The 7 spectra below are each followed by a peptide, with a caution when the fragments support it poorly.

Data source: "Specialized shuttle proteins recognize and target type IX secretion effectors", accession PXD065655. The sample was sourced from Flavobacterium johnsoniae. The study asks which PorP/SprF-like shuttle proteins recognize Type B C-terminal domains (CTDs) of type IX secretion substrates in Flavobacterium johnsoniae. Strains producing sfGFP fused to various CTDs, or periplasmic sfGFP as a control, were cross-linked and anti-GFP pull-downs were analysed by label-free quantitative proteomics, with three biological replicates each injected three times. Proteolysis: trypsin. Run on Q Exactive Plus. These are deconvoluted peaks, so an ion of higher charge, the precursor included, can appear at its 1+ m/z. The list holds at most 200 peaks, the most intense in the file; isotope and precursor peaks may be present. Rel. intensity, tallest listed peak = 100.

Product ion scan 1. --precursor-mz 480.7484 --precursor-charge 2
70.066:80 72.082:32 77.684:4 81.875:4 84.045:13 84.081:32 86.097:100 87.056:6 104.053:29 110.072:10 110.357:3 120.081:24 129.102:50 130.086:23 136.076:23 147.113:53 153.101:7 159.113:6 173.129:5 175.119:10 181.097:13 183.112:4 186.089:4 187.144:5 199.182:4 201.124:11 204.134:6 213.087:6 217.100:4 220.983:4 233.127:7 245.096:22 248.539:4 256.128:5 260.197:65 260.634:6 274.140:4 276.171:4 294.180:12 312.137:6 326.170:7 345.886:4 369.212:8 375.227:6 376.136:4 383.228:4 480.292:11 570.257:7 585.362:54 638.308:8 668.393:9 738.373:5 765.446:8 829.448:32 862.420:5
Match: M[+15.9949]PMPIDLK, tentative; MPM[+15.9949]PIDLK, tentative
The peaks do not settle the modification site.
Marked peaks under the best match: [(70.066, "P immonium"), (84.081, "K-NH3 immonium"), (86.097, "L/I immonium"), (104.053, "M immonium"), (129.102, "y1-H2O"), (130.086, "y1-NH3"), (147.113, "y1"), (181.097, "b2-CH4SO"), (217.100, "a2"), (245.096, "b2"), (260.197, "y2"), (312.137, "b3-CH4SO"), (326.170, "PID internal"), (375.227, "y3"), (376.136, "b3"), (585.362, "y5")]

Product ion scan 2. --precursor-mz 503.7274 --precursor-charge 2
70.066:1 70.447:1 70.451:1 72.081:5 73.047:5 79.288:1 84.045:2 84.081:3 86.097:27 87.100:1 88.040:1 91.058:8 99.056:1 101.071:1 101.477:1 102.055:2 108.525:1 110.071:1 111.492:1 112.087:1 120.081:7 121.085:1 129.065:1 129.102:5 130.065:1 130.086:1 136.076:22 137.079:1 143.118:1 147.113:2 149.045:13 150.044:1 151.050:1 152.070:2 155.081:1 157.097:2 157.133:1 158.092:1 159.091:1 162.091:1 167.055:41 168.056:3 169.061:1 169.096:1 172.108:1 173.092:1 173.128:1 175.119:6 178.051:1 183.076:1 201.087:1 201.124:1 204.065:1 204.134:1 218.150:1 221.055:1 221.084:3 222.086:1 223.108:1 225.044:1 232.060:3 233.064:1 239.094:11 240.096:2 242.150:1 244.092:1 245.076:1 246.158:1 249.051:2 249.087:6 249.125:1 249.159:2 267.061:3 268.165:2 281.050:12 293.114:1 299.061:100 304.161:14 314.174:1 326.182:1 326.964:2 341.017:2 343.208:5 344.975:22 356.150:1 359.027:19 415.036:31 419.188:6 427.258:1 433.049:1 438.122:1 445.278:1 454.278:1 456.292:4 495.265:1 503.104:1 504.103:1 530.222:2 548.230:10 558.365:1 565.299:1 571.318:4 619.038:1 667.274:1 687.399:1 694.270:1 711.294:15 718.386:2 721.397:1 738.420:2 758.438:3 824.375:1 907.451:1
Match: [-17.0265]-QAEEAYNAK, good
Modified residues: cyclisation to pyroglutamate on the N-terminus
Chemical formula: C43H63N11O17
Bonds covered: 4 of 8
Taxon: Flavobacterium johnsoniae
Marked peaks: [(84.045, "a1"), (84.081, "K-NH3 immonium"), (101.071, "Q immonium"), (102.055, "E immonium"), (129.102, "y1-H2O"), (130.086, "y1-NH3"), (136.076, "Y immonium"), (137.079, "Y immonium isotope"), (147.113, "y1"), (155.081, "a2"), (183.076, "b2"), (201.124, "y2-NH3"), (218.150, "y2"), (495.265, "y4"), (824.375, "y7")]

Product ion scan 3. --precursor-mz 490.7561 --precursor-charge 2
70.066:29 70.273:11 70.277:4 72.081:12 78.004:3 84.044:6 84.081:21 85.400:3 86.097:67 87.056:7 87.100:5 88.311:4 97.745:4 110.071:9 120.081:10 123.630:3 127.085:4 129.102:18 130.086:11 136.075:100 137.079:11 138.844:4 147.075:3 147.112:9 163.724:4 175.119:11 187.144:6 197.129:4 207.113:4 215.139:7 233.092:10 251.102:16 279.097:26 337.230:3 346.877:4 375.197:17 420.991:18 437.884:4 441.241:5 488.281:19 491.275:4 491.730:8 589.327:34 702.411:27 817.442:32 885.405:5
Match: YDLTLAER, firm
Modified residues: none
Chemical formula: C43H69N11O15
Bonds covered: 6 of 7
Taxon: Flavobacterium johnsoniae
Marked peaks: [(84.044, "E-H2O immonium"), (86.097, "L/I immonium"), (87.100, "L/I immonium isotope"), (136.075, "Y immonium"), (137.079, "Y immonium isotope"), (175.119, "y1"), (187.144, "LT-CO internal"), (197.129, "LT-H2O internal"), (215.139, "LT internal"), (251.102, "a2"), (279.097, "b2"), (375.197, "y3"), (488.281, "y4"), (589.327, "y5"), (702.411, "y6"), (817.442, "y7")]

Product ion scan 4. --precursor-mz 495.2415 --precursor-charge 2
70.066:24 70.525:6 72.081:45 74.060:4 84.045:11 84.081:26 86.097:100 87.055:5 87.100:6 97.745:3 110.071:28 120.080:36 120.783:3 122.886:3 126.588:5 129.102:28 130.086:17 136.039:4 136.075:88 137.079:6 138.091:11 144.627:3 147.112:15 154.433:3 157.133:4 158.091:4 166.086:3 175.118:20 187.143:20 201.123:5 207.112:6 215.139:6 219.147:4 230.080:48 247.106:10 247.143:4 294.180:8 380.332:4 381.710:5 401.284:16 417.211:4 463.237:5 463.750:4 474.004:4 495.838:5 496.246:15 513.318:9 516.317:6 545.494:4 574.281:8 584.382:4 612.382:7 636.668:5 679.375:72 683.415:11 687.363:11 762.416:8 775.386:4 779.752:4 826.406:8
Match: YM[+15.9949]YDLLR, firm
Modified residues: oxidation on M2
Chemical formula: C45H68N10O13S
Bonds covered: 5 of 6
Taxon: Flavobacterium johnsoniae
Marked peaks: [(86.097, "L/I immonium"), (87.100, "L/I immonium isotope"), (136.075, "Y immonium"), (137.079, "Y immonium isotope"), (158.091, "y1-NH3"), (175.118, "y1"), (247.106, "b2-CH4SO"), (401.284, "y3"), (463.237, "parent-CH4SO++"), (516.317, "y4"), (679.375, "y5"), (762.416, "y6-CH4SO"), (826.406, "y6")]

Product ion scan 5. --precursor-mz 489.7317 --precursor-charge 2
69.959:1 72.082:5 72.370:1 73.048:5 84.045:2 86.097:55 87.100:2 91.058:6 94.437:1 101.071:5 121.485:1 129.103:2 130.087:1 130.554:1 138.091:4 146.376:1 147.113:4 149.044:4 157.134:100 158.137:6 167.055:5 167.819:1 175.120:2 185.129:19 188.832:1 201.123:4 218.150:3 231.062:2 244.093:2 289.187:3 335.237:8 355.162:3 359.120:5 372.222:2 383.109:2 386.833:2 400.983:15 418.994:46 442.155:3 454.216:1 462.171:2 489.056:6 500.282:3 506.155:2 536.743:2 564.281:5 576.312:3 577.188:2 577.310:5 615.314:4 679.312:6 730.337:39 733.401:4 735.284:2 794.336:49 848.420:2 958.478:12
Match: AIDDQM[+15.9949]AAK, firm
Modified residues: oxidation on M6
Chemical formula: C39H67N11O16S
Bonds covered: 7 of 8
Taxon: Flavobacterium johnsoniae
Marked peaks: [(84.045, "Q-NH3 immonium"), (86.097, "L/I immonium"), (87.100, "L/I immonium isotope"), (101.071, "Q immonium"), (129.103, "y1-H2O"), (130.087, "y1-NH3"), (147.113, "y1"), (157.134, "a2"), (158.137, "a2 isotope"), (185.129, "b2"), (201.123, "y2-NH3"), (218.150, "y2"), (231.062, "DD internal"), (244.093, "DQ internal"), (289.187, "y3"), (359.120, "DDQ internal"), (372.222, "y4-CH4SO"), (454.216, "y8++"), (500.282, "y5-CH4SO"), (506.155, "DDQM[+15.9949] internal"), (564.281, "y5"), (615.314, "y6-CH4SO"), (679.312, "y6"), (730.337, "y7-CH4SO"), (794.336, "y7")]

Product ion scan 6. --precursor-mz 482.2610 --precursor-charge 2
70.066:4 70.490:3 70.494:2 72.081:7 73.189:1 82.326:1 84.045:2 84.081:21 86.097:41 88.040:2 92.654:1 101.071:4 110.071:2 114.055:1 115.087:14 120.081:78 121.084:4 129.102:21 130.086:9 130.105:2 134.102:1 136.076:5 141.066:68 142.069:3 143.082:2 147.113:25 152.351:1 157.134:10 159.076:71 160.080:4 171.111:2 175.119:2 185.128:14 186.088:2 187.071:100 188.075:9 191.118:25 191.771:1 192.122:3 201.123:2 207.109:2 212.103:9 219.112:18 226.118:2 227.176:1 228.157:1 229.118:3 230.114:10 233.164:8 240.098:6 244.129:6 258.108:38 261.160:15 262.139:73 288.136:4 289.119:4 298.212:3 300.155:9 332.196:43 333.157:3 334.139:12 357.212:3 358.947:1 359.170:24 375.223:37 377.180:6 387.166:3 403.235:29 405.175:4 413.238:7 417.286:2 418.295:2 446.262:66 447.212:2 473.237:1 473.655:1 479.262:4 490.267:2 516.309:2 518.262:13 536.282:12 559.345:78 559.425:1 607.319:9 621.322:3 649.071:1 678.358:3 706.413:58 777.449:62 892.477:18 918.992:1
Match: ADAFLAIDK, firm
Modified residues: none
Chemical formula: C44H70N10O14
Bonds covered: 8 of 8
Taxon: Flavobacterium johnsoniae
Marked peaks: [(84.081, "K-NH3 immonium"), (86.097, "L/I immonium"), (88.040, "D immonium"), (120.081, "F immonium"), (121.084, "F immonium isotope"), (129.102, "y1-H2O"), (130.086, "y1-NH3"), (130.105, "y1-H2O isotope"), (147.113, "y1"), (157.134, "LA-CO internal"), (159.076, "a2"), (160.080, "a2 isotope"), (185.128, "LA internal"), (187.071, "b2"), (188.075, "b2 isotope"), (191.118, "AF-CO internal"), (192.122, "AF-CO internal isotope"), (201.123, "ID-CO internal"), (219.112, "AF internal"), (229.118, "ID internal"), (230.114, "a3"), (233.164, "FL-CO internal"), (240.098, "b3-H2O"), (244.129, "y2-H2O"), (258.108, "b3"), (261.160, "FL internal"), (262.139, "y2"), (298.212, "LAI internal"), (300.155, "AID internal"), (332.196, "AFL internal"), (334.139, "DAF internal"), (357.212, "y3-H2O"), (375.223, "y3"), (377.180, "a4"), (387.166, "b4-H2O"), (403.235, "AFLA internal"), (405.175, "b4"), (413.238, "LAID internal"), (446.262, "y4"), (490.267, "a5"), (518.262, "b5"), (559.345, "y5"), (706.413, "y6"), (777.449, "y7"), (892.477, "y8")]

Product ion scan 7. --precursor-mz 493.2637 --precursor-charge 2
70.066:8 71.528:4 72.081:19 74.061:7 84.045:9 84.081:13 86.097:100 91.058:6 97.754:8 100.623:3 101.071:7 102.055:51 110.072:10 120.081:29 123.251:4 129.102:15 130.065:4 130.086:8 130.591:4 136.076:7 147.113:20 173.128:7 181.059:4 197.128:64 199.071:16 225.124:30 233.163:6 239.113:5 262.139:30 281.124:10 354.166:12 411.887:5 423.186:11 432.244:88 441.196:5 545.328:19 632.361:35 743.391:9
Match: [-17.0265]-QLESIGLDK, firm
Modified residues: cyclisation to pyroglutamate on the N-terminus
Chemical formula: C43H72N10O16
Bonds covered: 6 of 8
Taxon: Flavobacterium johnsoniae
Marked peaks: [(84.045, "a1"), (84.081, "K-NH3 immonium"), (86.097, "L/I immonium"), (101.071, "Q immonium"), (102.055, "E immonium"), (129.102, "y1-H2O"), (130.086, "y1-NH3"), (147.113, "y1"), (197.128, "a2"), (225.124, "b2"), (262.139, "y2"), (354.166, "b3"), (423.186, "b4-H2O"), (432.244, "y4"), (441.196, "b4"), (545.328, "y5"), (632.361, "y6"), (743.391, "y7-H2O")]